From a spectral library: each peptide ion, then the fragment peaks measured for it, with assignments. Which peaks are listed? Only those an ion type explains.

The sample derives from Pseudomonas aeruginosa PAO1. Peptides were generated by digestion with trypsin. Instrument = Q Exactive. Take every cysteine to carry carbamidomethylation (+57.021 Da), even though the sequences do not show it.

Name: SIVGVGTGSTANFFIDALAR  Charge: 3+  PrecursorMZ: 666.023
805.452: 100% y7;
658.386: 96% y6;
545.303: 91% y5;
173.128: 82% a2;
175.118: 51% y1;
430.278: 49% y4;
201.123: 49% b2;
185.165: 38% internal-IV-CO;
1066.565: 28% y9;
952.521: 28% y8;
357.211: 26% b4;
213.160: 12% internal-IV;
654.342: 10% y12-H2O²⁺;
300.155: 10% internal-IDA;
1173.599: 9% b13-H2O;
300.189: 9% b3;
1137.616: 9% y10;
660.346: 8% precursor-NH3³⁺;
339.203: 8% b4-H2O;
246.156: 7% y2
Conf.: high

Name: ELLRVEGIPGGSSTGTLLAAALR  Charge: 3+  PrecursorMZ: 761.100
910.533: 100% b8;
882.539: 35% a8;
885.550: 31% y9;
686.383: 31% y15²⁺;
614.397: 26% y6;
501.313: 25% y5;
797.450: 16% b7;
727.482: 15% y7;
986.601: 13% y10;
430.276: 13% y4;
828.531: 10% y8;
677.378: 10% y15-H2O²⁺;
175.118: 10% y1;
1073.635: 10% y11;
299.135: 10% internal-PGGS;
892.525: 9% b8-H2O;
212.102: 7% internal-PGG;
1274.706: 6% y14;
1208.667: 6% b12;
1121.630: 6% b11;
1371.752: 5% y15;
288.202: 5% y2;
359.240: 5% y3;
1064.607: 4% b10;
1160.658: 4% y12;
185.128: 4% internal-LA;
1217.683: 4% y13;
215.138: 3% a2;
1277.677: 3% b13-H2O;
867.541: 3% y9-H2O;
1295.688: 3% b13;
157.133: 3% internal-LA-CO;
779.441: 2% b7-H2O
Conf.: high

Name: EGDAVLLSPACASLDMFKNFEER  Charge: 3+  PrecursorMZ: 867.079
951.427: 100% y16²⁺;
907.909: 92% y15²⁺;
1064.519: 52% y18²⁺;
355.125: 37% b4-H2O;
1415.662: 36% y11;
1215.532: 33% y9;
1007.977: 33% y17²⁺;
284.088: 32% b3-H2O;
1486.699: 31% y12;
1100.526: 28% y8;
373.134: 28% b4;
1328.634: 24% y10;
1646.749: 22% y13;
444.209: 22% a5;
244.092: 21% internal-GDA;
1717.758: 18% y14;
472.201: 11% b5;
823.870: 10% y13²⁺;
694.320: 9% y5
Conf.: high

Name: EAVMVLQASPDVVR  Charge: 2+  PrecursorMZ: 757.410
984.547: 100% y9;
871.463: 62% y8;
300.155: 57% b3;
743.407: 54% y7;
672.372: 53% y6;
1083.619: 37% y10;
431.196: 36% b4;
201.087: 33% b2;
175.119: 32% y1;
585.335: 32% y5;
1214.661: 23% y11;
231.116: 17% internal-VM;
282.145: 16% b3-H2O;
373.258: 15% y3;
413.186: 14% b4-H2O;
530.265: 14% b5;
512.252: 7% b5-H2O;
173.092: 6% a2;
213.160: 6% internal-VL;
502.273: 6% a5;
203.121: 6% internal-VM-CO;
314.173: 5% internal-DVV
Conf.: high